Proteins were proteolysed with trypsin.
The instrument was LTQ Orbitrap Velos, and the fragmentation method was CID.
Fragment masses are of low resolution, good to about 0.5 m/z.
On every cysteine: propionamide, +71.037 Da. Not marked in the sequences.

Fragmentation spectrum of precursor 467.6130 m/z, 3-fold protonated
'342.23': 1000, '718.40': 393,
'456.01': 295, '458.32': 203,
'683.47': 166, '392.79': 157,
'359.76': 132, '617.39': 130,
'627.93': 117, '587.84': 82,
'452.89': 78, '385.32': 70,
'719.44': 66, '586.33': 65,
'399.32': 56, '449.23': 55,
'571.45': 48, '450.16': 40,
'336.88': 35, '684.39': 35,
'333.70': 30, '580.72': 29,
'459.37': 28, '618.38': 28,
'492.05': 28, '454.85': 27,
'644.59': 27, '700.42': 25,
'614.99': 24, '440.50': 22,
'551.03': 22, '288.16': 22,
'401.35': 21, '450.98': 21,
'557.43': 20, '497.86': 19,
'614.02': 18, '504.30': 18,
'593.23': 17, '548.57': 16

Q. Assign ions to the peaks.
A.
288.16	y2 +IR
401.35	y3 +I
458.32	y4 +G
586.33	y5 +Q
683.47	y6 +P
342.23	y6++
392.79	y7++ +T
504.30	b4
617.39	b5 +L
718.40	b6 +T
359.76	b6++
627.93	y11-H2O++
700.42	b6-H2O
459.37	y4 iso1
618.38	b5 iso1
684.39	y6 iso1
719.44	b6 iso1

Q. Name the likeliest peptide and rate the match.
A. KIFDLTPQGIIR 0.99

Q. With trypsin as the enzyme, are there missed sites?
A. The number of missed sites is 1: after K1.